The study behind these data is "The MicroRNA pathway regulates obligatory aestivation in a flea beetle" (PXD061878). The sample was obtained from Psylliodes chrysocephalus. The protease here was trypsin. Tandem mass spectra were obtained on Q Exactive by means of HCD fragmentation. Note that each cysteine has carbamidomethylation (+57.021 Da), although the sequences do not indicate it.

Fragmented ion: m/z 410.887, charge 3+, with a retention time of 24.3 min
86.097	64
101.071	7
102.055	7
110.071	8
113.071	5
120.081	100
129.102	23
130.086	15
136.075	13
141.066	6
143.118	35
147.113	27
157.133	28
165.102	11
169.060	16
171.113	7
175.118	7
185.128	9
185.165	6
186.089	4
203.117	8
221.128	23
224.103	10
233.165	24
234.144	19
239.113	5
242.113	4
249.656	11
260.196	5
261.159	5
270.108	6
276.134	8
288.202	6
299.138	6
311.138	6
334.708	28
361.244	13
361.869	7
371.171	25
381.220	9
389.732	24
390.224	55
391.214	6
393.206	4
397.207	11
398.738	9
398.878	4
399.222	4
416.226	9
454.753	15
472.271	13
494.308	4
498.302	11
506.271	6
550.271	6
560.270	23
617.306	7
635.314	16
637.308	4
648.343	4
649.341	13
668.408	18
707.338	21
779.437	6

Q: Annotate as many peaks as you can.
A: 147.113 is y1 +K, 260.196 is y2 +L, 361.244 is y3 +T, 498.302 is y4 +H, 249.656 is y4²⁺, 668.408 is y6 +GL, 334.708 is y6²⁺, 398.738 is y7²⁺ +Q, 472.271 is y8²⁺ +F, 129.102 is y1-H2O, 130.086 is y1-NH3, 779.437 is y7-NH3, 389.732 is y7-H2O²⁺, 390.224 is y7-NH3²⁺, 169.060 is b2-H2O, 270.108 is b3-H2O, 102.055 is a1, 143.118 is internal GL-CO, 171.113 is internal GL, 186.089 is internal QG, 239.113 is internal HT, 276.134 is internal FQ, 86.097 is imm L/I, 101.071 is imm Q, 110.071 is imm H, 120.081 is imm F

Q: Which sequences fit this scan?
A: EGTFQGLHTLK 99%

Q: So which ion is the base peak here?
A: The ion imm F gives the peak at m/z 120.081; it corresponds to the immonium ion of phenylalanine.

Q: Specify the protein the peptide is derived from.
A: Cytochrome c oxidase subunit 3 (cox3, A0A3G1GS75), residues 63 to 73.